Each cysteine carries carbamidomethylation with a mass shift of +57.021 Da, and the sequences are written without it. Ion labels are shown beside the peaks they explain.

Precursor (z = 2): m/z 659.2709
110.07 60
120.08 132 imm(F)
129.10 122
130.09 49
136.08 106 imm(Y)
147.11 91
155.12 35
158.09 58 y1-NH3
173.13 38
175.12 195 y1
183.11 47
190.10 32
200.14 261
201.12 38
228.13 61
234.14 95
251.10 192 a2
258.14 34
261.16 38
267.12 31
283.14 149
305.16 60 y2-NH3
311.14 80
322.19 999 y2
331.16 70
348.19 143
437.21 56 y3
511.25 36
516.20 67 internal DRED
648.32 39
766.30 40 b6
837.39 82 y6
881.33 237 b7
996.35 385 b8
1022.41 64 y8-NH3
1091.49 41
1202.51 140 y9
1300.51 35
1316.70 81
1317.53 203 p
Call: DYSDREDDFR, probability 0.99
Modified residues: none; Molecular formula: C54H76N16O23; Monoisotopic mass: 1316.5269 Da; Explained intensity: 64%; Order not shown by the fragments: Y2-D4, R5-E6

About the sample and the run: Species listed for the study: Spodoptera frugiperda and Trichoplusia ni. Experimental condition: strain: Sf21; material: cells; extract: tryptic peptides, high pH reversed-phase prefractionated; method: MaxQuant Andromeda peak list, HCD FTMS. The proteins underwent trypsin digestion. The peak lists were processed by MaxQuant, which moves fragments of known charge to their 1+ m/z.